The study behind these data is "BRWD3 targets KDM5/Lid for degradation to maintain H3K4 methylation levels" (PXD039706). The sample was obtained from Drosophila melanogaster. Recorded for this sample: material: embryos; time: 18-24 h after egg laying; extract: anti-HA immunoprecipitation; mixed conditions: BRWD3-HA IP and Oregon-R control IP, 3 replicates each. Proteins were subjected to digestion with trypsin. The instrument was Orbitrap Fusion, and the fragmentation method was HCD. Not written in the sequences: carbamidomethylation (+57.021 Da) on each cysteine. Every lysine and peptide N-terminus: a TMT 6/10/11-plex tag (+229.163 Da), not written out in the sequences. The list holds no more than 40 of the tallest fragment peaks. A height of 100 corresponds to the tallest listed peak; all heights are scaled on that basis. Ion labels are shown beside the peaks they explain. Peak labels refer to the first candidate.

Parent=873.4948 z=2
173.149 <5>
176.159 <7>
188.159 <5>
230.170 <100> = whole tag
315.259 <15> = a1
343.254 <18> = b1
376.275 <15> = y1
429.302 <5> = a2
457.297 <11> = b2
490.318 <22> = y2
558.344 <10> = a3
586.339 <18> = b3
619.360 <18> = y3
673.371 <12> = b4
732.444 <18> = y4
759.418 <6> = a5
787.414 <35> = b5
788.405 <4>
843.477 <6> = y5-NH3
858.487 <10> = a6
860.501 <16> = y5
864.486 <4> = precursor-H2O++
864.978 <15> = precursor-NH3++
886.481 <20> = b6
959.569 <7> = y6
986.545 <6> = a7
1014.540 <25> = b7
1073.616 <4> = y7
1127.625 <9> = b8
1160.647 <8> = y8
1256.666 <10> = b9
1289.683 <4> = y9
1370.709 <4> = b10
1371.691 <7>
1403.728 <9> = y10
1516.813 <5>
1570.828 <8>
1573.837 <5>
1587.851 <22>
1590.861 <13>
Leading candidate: LNESNVQLENK (0.99)
Theoretical neutral mass: 1744.9725 Da
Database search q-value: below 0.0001
Organism: Drosophila melanogaster
Measured neutral mass: 1744.975 Da
Order not fixed by the main ion series: none